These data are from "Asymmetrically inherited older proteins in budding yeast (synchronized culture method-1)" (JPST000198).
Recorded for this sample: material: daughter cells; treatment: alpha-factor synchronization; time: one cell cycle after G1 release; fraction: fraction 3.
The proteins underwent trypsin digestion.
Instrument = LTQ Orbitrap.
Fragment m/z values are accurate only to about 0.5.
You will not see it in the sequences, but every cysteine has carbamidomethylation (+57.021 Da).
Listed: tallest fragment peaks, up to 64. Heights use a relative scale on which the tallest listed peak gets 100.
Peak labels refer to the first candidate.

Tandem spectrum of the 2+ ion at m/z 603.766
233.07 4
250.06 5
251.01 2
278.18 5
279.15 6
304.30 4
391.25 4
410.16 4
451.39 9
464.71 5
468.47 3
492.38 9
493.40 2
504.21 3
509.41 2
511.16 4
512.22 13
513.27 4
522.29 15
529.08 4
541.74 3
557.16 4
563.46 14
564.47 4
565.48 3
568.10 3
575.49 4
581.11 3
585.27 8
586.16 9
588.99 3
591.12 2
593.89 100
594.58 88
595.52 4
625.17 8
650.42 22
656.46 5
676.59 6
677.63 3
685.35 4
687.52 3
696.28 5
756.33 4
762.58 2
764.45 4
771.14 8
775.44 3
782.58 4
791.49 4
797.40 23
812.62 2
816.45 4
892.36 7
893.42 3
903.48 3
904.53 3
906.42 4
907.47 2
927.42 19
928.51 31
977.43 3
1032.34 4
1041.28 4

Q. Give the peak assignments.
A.
304.30 y(2)
451.39 y(3)
522.29 y(4)
650.42 y(5)
797.40 y(6)
928.51 y(7)
279.15 b(2)
410.16 b(3)
557.16 b(4)
685.35 b(5)
756.33 b(6)
903.48 b(7)
594.58 parent-H2O++

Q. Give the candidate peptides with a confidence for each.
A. YDMFQAFER
Certainty: 99%